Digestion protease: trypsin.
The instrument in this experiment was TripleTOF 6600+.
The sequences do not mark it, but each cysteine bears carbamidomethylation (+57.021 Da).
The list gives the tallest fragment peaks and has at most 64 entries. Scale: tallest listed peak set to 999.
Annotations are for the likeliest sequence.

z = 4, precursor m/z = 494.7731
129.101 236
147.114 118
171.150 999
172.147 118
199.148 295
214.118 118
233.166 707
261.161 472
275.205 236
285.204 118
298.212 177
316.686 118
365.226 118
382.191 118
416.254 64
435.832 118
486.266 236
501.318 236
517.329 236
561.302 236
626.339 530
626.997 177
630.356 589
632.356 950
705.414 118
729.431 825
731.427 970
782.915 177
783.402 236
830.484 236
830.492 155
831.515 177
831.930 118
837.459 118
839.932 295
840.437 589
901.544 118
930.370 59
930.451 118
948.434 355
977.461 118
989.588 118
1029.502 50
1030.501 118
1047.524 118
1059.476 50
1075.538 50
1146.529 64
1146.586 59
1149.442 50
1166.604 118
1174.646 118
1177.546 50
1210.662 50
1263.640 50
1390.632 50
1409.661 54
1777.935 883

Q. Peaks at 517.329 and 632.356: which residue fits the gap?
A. Observed 115.027, residue mass 115.027, matched to aspartate (D).

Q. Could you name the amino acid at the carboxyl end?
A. K (lysine).

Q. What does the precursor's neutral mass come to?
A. 1975.063 Da, the result of (m/z minus 1.00728) times 4.

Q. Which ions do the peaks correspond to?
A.
147.114,y1 +K
275.205,y2 +K
517.329,y4 +EI
632.356,y5 +D
316.686,y5²⁺
731.427,y6 +V
830.492,y7 +V
901.544,y8 +A
1174.646,y11 +DAS
782.915,y14²⁺ +DFK
839.932,y15²⁺ +N
1777.935,y16 +V
626.339,y17³⁺ +V
298.212,b3 +VVV
1075.538,b10
1146.586,b11 +A
129.101,y1-H2O
486.266,y9-NH3²⁺
171.150,a2
214.118,internal VN
840.437,y15²⁺ 13C

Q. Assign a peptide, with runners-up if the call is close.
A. VVVNDFKDASAVVDEIKK 0.99